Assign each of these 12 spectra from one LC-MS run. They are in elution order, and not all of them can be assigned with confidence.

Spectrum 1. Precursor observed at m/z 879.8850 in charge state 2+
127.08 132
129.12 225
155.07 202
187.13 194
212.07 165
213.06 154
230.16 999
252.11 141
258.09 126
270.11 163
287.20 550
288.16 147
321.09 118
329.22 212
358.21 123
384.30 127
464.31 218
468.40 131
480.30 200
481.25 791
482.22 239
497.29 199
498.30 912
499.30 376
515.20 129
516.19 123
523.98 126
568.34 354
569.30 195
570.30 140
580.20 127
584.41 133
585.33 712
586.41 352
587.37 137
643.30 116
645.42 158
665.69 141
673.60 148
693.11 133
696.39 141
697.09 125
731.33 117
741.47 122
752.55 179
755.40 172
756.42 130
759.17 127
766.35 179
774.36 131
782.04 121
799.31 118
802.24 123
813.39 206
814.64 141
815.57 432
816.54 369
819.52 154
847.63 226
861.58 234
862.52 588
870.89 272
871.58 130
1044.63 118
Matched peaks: 287.20 y3 +GPN, 498.30 y5 +PN, 585.33 y6 +S, 813.39 y8 +VE, 187.13 b2 +GE, 258.09 b3 +A, 515.20 b6 +GAE, 774.36 b9 +AST, 1044.63 b12 +GNV, 212.07 y2-H2O, 480.30 y5-H2O, 481.25 y5-NH3, 696.39 y7-H2O, 497.29 b6-H2O, 568.34 b7-H2O, 358.21 a5, 645.42 a8, 230.16 y2 or a3, 482.22 y5-NH3 iso1, 499.30 y5 iso1, 586.41 y6 iso1
Interpretation: GEAGAEASTGNVESPNGPN picked at isotope +1 (prob. 99%)
Modified residues: none
Molecular formula: C69H108N22O32
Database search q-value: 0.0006
From protein: Uncharacterized protein (TGME49_207020, A0A125YKH4)

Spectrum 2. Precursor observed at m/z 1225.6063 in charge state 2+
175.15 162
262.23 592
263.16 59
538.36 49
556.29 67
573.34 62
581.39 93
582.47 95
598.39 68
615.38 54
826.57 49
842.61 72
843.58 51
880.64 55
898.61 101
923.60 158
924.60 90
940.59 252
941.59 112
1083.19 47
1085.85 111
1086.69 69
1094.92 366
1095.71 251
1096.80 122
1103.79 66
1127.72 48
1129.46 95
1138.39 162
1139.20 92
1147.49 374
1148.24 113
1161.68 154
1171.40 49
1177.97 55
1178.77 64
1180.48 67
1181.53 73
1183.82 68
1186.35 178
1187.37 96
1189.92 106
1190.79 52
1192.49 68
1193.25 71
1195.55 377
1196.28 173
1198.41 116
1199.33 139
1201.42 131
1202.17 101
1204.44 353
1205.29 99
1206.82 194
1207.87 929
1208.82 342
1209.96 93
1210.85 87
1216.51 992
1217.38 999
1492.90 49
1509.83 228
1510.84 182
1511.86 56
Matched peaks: 175.15 y1 +R, 262.23 y2 +S, 1509.83 y17, 1083.19 y23^2+, 1147.49 y24^2+ +Q, 940.59 b8, 1094.92 b23^2+, 1492.90 y17-NH3, 598.39 b5-NH3, 923.60 b8-NH3, 1195.55 b12-NH3, 1127.72 a11, 1216.51 prec-H2O^2+, 924.60 b8-NH3 iso1, 941.59 b8 iso1, 1510.84 y17 iso1
Interpretation: RQSSRPLDASGGISGSSSSLAADSR picked at isotope +1 (prob. 90%)
Modified residues: none
Molecular formula: C96H165N35O40
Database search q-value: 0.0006
From protein: Transmembrane protein (TGME49_311230, A0A125YPQ0)

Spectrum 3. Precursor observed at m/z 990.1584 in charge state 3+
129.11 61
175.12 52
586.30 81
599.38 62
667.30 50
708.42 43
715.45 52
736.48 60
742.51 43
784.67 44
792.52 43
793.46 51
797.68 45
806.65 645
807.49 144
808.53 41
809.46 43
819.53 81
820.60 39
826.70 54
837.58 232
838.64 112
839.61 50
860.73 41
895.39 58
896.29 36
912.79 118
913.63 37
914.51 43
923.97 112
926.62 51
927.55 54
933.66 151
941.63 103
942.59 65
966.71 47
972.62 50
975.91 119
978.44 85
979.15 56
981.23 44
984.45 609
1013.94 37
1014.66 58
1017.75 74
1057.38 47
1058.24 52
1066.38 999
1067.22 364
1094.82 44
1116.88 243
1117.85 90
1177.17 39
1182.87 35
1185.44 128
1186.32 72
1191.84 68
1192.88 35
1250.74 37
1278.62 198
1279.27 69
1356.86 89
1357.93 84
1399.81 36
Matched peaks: 175.12 y1 +R, 586.30 y5, 715.45 y6 +E, 941.63 y8 +PE, 742.51 y12^2+, 806.65 y13^2+ +E, 912.79 y15^2+ +PD, 1066.38 y18^2+ +PPL, 1185.44 y20^2+ +HT, 1278.62 y22^2+ +GE, 1399.81 y25^2+ +GGK, 933.66 y25^3+, 599.38 b7, 736.48 b8 +H, 837.58 b9 +T, 1356.86 b14, 819.53 b9-H2O, 1116.88 a12 or y19^2+, 984.45 prec-H2O^3+, 838.64 b9 iso1, 942.59 y8 iso1, 1357.93 b14 iso1
Interpretation: AVGGKGEHTPPLPDERQ(+0.98)QEPEEPVSQR (prob. 30%); AVGGKGEHTPPLPDERQQ(+0.98)EPEEPVSQR (prob. 30%); AVGGKGEHTPPLPDERQQEPEEPVSQR picked at isotope +1 (prob. 25%)
Deamidation and a 13C precursor both add about 1 Da.

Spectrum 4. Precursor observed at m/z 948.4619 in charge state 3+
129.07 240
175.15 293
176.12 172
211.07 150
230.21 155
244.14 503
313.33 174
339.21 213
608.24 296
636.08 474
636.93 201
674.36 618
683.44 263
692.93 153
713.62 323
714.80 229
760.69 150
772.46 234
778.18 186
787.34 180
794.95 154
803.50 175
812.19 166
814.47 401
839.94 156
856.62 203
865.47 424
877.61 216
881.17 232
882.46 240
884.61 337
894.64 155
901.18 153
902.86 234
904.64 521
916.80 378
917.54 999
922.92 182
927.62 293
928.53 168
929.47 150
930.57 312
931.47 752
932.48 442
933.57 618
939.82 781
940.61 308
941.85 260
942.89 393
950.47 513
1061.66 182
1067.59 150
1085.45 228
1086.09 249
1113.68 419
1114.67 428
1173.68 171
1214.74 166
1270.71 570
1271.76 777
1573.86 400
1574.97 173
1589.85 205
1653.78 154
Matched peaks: 175.15 y1 +R, 674.36 y6, 803.50 y7 +E, 932.48 y8 +E, 1173.68 y10 +LK, 1270.71 y11 +P, 636.08 y11^2+, 865.47 y15^2+, 1271.76 y22^2+, 230.21 b3 +ATG, 814.47 b8, 927.62 b9 +I, 1113.68 b11 +GE, 1214.74 b12 +T, 787.34 b15^2+ +QTE, 1085.45 b20^2+, 856.62 y15-H2O^2+, 713.62 b14-H2O^2+, 778.18 b15-H2O^2+, 928.53 b9 iso1
Interpretation: ATGALREDIGETQTEPLKEEPSEEGR picked at isotope +1 (prob. 98%)
Modified residues: none
Molecular formula: C117H192N34O48
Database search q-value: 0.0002
From protein: Transmembrane protein (TGME49_207920, S8FF48)

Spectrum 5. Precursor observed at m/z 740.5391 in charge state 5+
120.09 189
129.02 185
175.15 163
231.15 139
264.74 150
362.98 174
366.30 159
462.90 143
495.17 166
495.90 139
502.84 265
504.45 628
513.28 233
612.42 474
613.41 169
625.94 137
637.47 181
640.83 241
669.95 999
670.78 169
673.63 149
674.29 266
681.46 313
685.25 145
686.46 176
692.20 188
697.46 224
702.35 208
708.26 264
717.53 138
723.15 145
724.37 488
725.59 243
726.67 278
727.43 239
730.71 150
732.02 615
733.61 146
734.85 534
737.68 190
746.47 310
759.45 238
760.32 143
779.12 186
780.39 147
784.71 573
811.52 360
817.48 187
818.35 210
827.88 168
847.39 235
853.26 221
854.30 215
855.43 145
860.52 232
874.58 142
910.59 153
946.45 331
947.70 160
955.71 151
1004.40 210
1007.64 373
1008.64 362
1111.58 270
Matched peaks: 175.15 y1 +R, 264.74 y4^2+ +HTD, 724.37 y6 +PV, 362.98 y6^2+, 811.52 y7 +S, 910.59 y8 +V, 1007.64 y9 +P, 504.45 y9^2+, 955.71 y17^2+, 1004.40 y18^2+ +P, 669.95 y18^3+, 746.47 y20^3+ +DN, 784.71 y21^3+ +D, 513.28 b4, 612.42 b5 +V, 759.45 b6 +F, 874.58 b7 +D, 674.29 b11^2+, 732.02 b12^2+ +D, 120.09 F immonium, 613.41 b5 iso1, 760.32 b6 iso1
Interpretation: FLHDVFDDDNEDDNPSNTKQESKPVSPVHTDR picked at isotope +1 (prob. 95%)
Modified residues: none
Molecular formula: C156H233N45O60
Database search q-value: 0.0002
From protein: Alpha-galactosidase (TGME49_254880, S8FD94)

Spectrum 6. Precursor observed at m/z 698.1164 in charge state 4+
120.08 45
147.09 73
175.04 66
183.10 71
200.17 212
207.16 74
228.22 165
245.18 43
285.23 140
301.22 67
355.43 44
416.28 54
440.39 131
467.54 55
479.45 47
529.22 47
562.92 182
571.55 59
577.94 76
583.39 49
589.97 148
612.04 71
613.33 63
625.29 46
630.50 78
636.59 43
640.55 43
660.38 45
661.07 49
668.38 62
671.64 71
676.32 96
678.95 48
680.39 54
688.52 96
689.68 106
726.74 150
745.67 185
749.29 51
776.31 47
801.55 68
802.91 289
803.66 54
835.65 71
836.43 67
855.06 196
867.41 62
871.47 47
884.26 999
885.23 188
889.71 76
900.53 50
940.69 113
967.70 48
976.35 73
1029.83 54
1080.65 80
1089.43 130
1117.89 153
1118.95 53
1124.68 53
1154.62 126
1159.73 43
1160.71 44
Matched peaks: 175.04 y1 +R, 416.28 y4 +GLA, 660.38 y6 +EN(+0.98), 1154.62 y12, 835.65 y17^2+, 884.26 y18^2+ +P, 589.97 y18^3+, 940.69 y19^2+ +L, 976.35 y20^2+ +A, 1089.43 y22^2+ +PE, 726.74 y22^3+, 1117.89 y23^2+ +G, 802.91 y25^3+ +TA, 855.06 y27^3+ +GV, 228.22 b2 +NL, 285.23 b3 +G, 613.33 b7, 200.17 a2, 745.67 b16-H2O^2+ or y23^3+
Interpretation: NLGVTAGPEALPSGDKKPTGPAAEN(+0.98)GLAR (prob. 95%)
Modified residues: deamidation on N25
Molecular formula: C119H197N35O42
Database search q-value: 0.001
From protein: RNA recognition motif-containing protein (TGME49_294710, A0A125YVJ3)

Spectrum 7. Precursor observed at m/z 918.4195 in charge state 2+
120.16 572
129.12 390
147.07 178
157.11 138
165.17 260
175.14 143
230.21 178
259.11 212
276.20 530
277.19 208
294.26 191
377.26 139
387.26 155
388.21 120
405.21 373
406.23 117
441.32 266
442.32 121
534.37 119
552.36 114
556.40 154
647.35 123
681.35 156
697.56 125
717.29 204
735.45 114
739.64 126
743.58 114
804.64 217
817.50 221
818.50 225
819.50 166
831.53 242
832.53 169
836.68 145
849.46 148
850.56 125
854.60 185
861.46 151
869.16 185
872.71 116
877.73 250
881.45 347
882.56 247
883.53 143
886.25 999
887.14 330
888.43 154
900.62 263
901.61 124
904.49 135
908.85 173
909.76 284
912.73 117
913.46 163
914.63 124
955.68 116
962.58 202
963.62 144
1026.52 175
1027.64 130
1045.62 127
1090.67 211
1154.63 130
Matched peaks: 147.07 y1 +K, 294.26 y2 +M(+15.99), 441.32 y3 +F, 556.40 y4 +D, 913.46 y7 +NNE, 1026.52 y8 +L, 1154.63 y9 +K, 276.20 b2 +FQ, 405.21 b3 +E, 552.36 b4 +F, 681.35 b5 +E, 129.12 y1-H2O, 259.11 b2-NH3, 387.26 b3-H2O, 534.37 b4-H2O, 904.49 b7-H2O, 377.26 a3, 908.85 prec-H2O^2+, 406.23 b3 iso1, 1027.64 y8 iso1
Interpretation: FQEFEKLNNEDFM(+15.99)K picked at isotope +1 (prob. 99%)
Modified residues: oxidation on M13
Molecular formula: C82H119N19O27S
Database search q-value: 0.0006
From protein: Alveolin domain containing intermediate filament IMC14 (ALV9, A0A125YGR4)

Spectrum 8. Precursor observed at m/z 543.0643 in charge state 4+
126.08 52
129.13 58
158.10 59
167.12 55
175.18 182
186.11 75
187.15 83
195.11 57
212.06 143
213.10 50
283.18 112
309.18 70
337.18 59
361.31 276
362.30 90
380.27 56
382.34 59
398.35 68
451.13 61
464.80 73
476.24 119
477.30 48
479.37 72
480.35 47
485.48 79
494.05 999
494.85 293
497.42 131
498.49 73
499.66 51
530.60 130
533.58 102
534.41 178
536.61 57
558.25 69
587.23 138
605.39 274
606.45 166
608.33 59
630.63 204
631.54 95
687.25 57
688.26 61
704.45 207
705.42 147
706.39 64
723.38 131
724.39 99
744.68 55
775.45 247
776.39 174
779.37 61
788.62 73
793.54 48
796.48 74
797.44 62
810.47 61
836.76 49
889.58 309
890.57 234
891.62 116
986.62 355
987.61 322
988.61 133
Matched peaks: 175.18 y1 +R, 688.26 y6, 530.60 y9^2+ +LEE, 587.23 y10^2+ +L, 630.63 y11^2+ +S, 744.68 y13^2+ +DI, 704.45 y19^3+, 186.11 b2 +GK, 398.35 b4 +LV, 497.42 b5 +V, 796.48 b8 +PSD, 380.27 b4-H2O, 479.37 b5-H2O
Interpretation: GKLVVPSDISLLEEKQTVGR picked at isotope +1 (prob. 99%)
Modified residues: none
Molecular formula: C95H166N26O31
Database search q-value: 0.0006
From protein: Integral membrane protein, DUF56 family protein, putative (TGME49_315930, A0A125YV30)

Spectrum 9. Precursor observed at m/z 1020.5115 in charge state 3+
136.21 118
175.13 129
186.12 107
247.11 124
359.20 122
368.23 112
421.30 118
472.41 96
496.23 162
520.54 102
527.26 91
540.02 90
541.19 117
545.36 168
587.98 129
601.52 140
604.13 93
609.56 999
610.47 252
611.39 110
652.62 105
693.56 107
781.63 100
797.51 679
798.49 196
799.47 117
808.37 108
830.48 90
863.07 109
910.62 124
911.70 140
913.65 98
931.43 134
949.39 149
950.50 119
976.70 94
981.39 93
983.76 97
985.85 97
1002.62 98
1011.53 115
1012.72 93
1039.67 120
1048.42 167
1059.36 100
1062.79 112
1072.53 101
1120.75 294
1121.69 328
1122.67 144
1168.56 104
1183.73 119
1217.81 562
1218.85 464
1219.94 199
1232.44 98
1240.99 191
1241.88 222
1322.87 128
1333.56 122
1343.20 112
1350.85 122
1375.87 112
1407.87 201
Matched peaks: 175.13 y1 +R, 359.20 y3 +PS, 472.41 y4 +L, 601.52 y5 +E, 797.51 y7 +PV, 910.62 y8 +L, 1120.75 y10 +PL, 1217.81 y11 +P, 609.56 y11^2+, 1039.67 b10, 520.54 b10^2+, 1350.85 b25^2+, 496.23 b5-NH3, 1011.53 a10, 798.49 y7 iso1, 1218.85 y11 iso1
Interpretation: QTPADEKPATC(+57.02)PSSENQPPLLPVELPSR picked at isotope +1 (prob. 90%)
Modified residues: carbamidomethylation on C11
Molecular formula: C131H212N36O46S
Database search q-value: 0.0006
From protein: RNA pseudouridine synthase superfamily protein (TGME49_306660, S8EVM2)

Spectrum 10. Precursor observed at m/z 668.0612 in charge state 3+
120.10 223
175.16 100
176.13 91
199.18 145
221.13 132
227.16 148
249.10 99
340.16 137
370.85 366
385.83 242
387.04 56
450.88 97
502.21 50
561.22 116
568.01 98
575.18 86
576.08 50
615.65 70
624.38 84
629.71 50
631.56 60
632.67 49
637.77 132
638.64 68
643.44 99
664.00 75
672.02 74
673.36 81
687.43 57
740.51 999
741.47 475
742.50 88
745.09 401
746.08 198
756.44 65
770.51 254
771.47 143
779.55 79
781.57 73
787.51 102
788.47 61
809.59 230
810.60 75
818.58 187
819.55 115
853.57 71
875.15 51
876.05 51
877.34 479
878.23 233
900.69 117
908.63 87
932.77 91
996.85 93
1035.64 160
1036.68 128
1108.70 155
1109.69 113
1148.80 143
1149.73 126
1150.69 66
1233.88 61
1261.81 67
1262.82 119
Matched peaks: 175.16 y1 +R, 643.44 y6, 740.51 y7 +P, 370.85 y7^2+, 853.57 y8 +I, 877.34 y16^2+, 249.10 b2 +FT, 502.21 b4 +PR, 809.59 b7 +PPI, 1035.64 b9 +PE, 1148.80 b10 +L, 575.18 b10^2+, 1261.81 b11 +I, 631.56 b11^2+, 221.13 a2, 781.57 a7, 120.10 F immonium, 741.47 y7 iso1, 810.60 b7 iso1, 1036.68 b9 iso1, 1149.73 b10 iso1
Interpretation: FTPRPPIPELIPGQAVLR picked at isotope +1 (prob. 99%)
Modified residues: none
Molecular formula: C94H153N25O23
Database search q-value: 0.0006
From protein: Alveolin domain containing intermediate filament IMC15 (ALV5, A0A125YIK3)

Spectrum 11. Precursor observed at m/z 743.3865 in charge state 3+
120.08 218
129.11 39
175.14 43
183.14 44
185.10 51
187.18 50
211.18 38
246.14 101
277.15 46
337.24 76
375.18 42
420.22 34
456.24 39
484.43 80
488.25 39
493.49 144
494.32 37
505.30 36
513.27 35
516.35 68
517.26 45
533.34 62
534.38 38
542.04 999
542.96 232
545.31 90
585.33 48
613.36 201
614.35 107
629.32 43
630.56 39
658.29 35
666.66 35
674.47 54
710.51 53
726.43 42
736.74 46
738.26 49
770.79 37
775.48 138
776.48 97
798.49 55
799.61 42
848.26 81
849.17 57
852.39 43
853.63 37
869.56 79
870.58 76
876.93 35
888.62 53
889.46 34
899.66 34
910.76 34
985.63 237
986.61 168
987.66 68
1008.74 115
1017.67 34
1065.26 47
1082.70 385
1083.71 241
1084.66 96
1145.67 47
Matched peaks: 175.14 y1 +R, 246.14 y2 +A, 375.18 y3 +E, 545.31 y5 +AV, 674.47 y6 +E, 775.48 y7 +T, 888.62 y8 +L, 985.63 y9 +P, 493.49 y9^2+, 1082.70 y10 +P, 542.04 y10^2+, 848.26 y16^2+, 533.34 b5, 798.49 b8 +PPA, 869.56 b9 +A, 1145.67 b11 +FE, 516.35 b5-NH3, 710.51 b7-NH3, 120.08 F immonium, 889.46 y8 iso1, 1083.71 y10 iso1
Interpretation: LAANYPPAAFEPPLTEAVEAR picked at isotope +1 (prob. 99%)
Modified residues: none
Molecular formula: C102H155N25O31
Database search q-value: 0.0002
From protein: PH domain-containing protein (TGME49_208340, S8GKP6)

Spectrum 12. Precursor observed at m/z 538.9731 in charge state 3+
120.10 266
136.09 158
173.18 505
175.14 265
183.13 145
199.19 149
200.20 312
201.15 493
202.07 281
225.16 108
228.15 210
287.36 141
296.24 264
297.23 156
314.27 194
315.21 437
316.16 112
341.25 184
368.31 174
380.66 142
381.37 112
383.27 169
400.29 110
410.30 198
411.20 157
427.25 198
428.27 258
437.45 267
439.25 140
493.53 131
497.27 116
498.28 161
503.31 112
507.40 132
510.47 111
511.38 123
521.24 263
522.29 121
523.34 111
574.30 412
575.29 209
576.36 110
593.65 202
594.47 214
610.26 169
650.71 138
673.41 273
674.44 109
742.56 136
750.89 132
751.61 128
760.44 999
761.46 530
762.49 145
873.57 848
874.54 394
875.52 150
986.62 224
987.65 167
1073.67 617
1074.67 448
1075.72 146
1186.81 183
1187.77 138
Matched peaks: 175.14 y1 +R, 427.25 y3 +HD, 574.30 y4 +F, 673.41 y5 +V, 760.44 y6 +S, 873.57 y7 +L, 437.45 y7^2+, 986.62 y8 +I, 1073.67 y9 +S, 1186.81 y10 +L, 650.71 y11^2+ +L, 750.89 y13^2+ +SN, 201.15 b2 +LS, 315.21 b3 +N, 428.27 b4 +L, 183.13 b2-H2O, 173.18 a2, 400.29 a4, 410.30 b4-H2O or y3-NH3, 120.10 F immonium, 575.29 y4 iso1, 674.44 y5 iso1, 761.46 y6 iso1, 874.54 y7 iso1, 987.65 y8 iso1, 1074.67 y9 iso1
Interpretation: LSNLLSILSVFHDR picked at isotope +1 (prob. 99%)
Modified residues: none
Molecular formula: C73H120N20O21
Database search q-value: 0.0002
From protein: Kinesin motor domain-containing protein (TGME49_267370, S8EYX5)

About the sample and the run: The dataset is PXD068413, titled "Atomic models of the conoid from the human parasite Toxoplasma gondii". Derived from Toxoplasma gondii. Peptides were produced with trypsin as the protease. Instrument for these spectra: Orbitrap Eclipse. Fragment tolerance: 0.5 m/z.